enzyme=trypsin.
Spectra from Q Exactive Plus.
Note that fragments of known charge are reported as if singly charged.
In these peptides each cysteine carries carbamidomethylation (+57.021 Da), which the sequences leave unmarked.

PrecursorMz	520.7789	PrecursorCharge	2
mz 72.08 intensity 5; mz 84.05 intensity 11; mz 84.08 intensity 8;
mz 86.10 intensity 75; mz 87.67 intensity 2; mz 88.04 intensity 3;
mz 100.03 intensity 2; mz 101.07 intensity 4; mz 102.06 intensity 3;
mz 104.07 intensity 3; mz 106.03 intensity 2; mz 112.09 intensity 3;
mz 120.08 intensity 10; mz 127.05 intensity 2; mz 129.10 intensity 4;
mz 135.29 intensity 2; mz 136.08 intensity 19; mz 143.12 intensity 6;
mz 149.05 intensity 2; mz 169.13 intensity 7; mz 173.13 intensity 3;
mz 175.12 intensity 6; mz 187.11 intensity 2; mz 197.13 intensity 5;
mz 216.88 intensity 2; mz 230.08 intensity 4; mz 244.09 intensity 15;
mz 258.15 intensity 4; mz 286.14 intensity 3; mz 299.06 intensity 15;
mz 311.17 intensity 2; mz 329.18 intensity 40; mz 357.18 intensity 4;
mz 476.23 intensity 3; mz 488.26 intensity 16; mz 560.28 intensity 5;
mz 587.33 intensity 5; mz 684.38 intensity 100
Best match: no peptide assigned